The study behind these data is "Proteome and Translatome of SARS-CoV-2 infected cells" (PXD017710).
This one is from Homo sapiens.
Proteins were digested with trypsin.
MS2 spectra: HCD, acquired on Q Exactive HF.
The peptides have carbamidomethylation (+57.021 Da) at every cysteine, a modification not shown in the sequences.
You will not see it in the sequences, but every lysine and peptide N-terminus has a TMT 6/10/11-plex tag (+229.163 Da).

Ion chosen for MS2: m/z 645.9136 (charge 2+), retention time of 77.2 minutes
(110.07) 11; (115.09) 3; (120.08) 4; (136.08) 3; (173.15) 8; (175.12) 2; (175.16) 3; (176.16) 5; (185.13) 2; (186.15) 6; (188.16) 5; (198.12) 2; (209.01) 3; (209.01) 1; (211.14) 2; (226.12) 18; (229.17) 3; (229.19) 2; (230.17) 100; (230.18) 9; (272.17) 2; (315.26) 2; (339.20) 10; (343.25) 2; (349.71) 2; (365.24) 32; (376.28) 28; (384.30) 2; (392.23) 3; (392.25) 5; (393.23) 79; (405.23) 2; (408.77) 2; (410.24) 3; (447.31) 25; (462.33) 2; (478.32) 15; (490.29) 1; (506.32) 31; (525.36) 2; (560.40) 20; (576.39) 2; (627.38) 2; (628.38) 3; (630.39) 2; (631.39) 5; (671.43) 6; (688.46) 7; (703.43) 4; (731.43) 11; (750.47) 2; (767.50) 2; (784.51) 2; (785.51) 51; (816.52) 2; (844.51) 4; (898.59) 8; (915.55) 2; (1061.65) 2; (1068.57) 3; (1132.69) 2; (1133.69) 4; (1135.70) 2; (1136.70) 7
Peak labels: 376.28 y1; 447.31 y2; 560.40 y3; 688.46 y4; 785.51 y5; 898.59 y6; 393.23 b1; 506.32 b2; 731.43 b4; 844.51 b5; 915.55 b6; 671.43 y4-NH3; 365.24 a1; 478.32 a2; 703.43 a4; 816.52 a5; 185.13 LA internal; 198.12 PQ-CO internal; 211.14 LP internal; 226.12 PQ internal; 339.20 LPQ internal; 410.24 PQLA internal; 136.08 Y immonium; 230.17 cleaved tag
Top candidate: YLPQLAK
Match confidence: low
Also possible: YIPQLAK (low)
The I/L forms fit the peaks equally well.
Measured neutral mass: 1289.813 Da